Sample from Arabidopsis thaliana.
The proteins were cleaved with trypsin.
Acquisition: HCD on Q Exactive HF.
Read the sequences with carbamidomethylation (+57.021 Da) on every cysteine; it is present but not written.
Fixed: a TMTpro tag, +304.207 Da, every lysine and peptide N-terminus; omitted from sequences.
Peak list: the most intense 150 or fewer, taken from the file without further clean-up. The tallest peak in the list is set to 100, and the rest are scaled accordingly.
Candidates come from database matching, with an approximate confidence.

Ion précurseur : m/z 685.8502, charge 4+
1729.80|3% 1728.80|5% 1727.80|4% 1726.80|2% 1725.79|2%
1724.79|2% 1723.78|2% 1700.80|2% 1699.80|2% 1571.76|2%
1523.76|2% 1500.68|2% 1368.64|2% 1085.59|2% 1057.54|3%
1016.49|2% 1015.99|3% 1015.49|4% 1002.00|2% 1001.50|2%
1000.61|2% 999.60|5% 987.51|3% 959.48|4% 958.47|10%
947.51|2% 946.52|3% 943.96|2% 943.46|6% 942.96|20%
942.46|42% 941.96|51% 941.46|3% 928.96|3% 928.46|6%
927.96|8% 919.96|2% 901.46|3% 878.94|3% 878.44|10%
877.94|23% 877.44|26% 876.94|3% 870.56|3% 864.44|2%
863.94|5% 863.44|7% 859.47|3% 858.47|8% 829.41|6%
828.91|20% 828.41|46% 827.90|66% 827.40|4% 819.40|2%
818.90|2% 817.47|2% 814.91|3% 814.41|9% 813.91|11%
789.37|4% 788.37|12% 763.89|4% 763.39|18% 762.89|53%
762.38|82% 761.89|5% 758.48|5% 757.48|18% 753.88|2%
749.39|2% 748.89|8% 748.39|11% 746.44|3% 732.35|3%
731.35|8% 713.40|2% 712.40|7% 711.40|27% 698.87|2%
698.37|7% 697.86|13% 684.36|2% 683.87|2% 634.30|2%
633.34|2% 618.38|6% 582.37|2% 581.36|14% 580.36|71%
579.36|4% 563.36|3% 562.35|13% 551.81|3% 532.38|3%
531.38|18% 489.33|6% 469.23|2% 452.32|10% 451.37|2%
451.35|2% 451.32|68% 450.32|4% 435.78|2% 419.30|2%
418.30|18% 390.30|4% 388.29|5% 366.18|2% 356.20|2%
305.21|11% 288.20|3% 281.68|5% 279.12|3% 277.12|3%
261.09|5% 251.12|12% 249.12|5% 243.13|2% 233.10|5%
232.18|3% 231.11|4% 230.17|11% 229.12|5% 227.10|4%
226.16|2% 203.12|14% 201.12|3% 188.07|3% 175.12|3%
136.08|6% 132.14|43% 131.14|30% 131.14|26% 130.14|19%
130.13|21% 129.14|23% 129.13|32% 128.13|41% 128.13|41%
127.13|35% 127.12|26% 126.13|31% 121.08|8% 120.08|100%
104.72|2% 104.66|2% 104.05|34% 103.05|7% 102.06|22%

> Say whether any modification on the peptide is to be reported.
No modification to report.

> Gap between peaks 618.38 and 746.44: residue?
Spacing 128.06 -> glutamine (Q), residue mass 128.06.

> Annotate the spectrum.
451.32 y1+ +K, 226.16 y1++, 580.36 y2+ +E, 711.40 y3+ +M, 356.20 y3++, 858.47 y4+ +F, 987.51 y5+ +E, 418.30 b1+ +L, 489.33 b2+ +A, 618.38 b3+ +E, 746.44 b4+ +Q, 817.47 b5+ +A, 946.52 b6+ +E, 551.81 b7++ +R, 633.34 b8++ +Y, 697.86 b9++ +E, 1523.76 b10+ +E, 762.38 b10++, 827.90 b11++ +M, 877.44 b12++ +V, 941.96 b13++ +E, 1015.49 b14++ +F, 562.35 y2-H2O+, 281.68 y2-H2O++, 1085.59 b7-NH3+, 753.88 b10-NH3++, 818.90 b11-H2O++, 390.30 a1+, 201.12 int(VE-CO), 229.12 int(VE), 233.10 int(EM-CO), 249.12 int(EF-CO), 251.12 int(FM-CO), 261.09 int(EM), 277.12 int(EF), 279.12 int(FM), 102.06 immonium E, 104.05 immonium M, 120.08 immonium F, 136.08 immonium Y, 305.21 intact tag, 126.13 reporter ion, 127.12 reporter ion, 127.13 reporter ion, 128.13 reporter ion, 128.13 reporter ion, 129.13 reporter ion, 129.14 reporter ion, 130.13 reporter ion, 130.14 reporter ion, 131.14 reporter ion, 131.14 reporter ion, 132.14 reporter ion, 121.08 immonium F 13C, 419.30 b1+ 13C, 452.32 y1+ 13C, 563.36 y2-H2O+ 13C, 581.36 y2+ 13C, 582.37 y2+ 13C2, 698.37 b9++ 13C, 698.87 b9++ 13C2, 712.40 y3+ 13C, 762.89 b10++ 13C, 763.39 b10++ 13C2, 763.89 b10++ 13C3, 819.40 b11-H2O++ 13C, 828.41 b11++ 13C, 828.91 b11++ 13C2, 829.41 b11++ 13C3, 859.47 y4+ 13C, 877.94 b12++ 13C, 878.44 b12++ 13C2, 878.94 b12++ 13C3, 942.46 b13++ 13C, 942.96 b13++ 13C2, 943.46 b13++ 13C3, 947.51 b6+ 13C, 1015.99 b14++ 13C, 1016.49 b14++ 13C2

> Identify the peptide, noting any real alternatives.
LAEQAERYEEMVEFMEK
Assignment confidence: confident, 99%
Could also be: none
Looks chimeric with: IIPEIEVGLGPCGELR, charge 3, m/z 686.05; its peaks: 175.12 y1+, 288.20 y2+, 531.38 b2+, 634.30 y5+, 731.35 y6+, 757.48 b4+, 788.37 y7+, 870.56 b5+, 901.46 y8+, 958.47 y9+, 999.60 b6+, 1057.54 y10+